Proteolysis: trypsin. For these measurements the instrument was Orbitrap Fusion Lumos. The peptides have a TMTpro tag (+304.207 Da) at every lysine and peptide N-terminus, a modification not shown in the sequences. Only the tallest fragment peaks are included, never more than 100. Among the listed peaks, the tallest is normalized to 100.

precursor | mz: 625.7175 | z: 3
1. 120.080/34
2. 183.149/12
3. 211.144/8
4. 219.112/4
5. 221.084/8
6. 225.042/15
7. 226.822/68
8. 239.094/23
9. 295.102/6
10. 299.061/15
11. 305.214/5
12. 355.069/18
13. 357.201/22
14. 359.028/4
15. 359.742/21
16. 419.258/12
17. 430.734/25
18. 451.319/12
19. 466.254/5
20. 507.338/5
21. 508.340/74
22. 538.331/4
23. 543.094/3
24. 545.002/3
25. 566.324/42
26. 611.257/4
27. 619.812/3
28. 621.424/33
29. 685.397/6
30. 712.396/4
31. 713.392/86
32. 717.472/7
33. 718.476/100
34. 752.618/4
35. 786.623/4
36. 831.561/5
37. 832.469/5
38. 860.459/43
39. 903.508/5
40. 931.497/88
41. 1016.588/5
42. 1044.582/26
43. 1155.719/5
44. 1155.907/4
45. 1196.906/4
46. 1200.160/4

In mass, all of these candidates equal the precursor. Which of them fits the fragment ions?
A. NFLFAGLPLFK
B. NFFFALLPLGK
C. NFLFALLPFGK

Option B.

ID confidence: 0.99
Peak identities: 120.080 [imm F], 183.149 [internal LP-CO], 211.144 [internal LP], 219.112 [internal FA], 305.214 [intact tag], 359.742 [y4²⁺], 419.258 [b1], 451.319 [y1], 508.340 [y2], 538.331 [a2], 566.324 [b2], 621.424 [y3], 685.397 [a3], 713.392 [b3], 718.476 [y4], 831.561 [y5], 832.469 [a4], 860.459 [b4], 903.508 [a5], 931.497 [b5], 1016.588 [a6], 1044.582 [b6]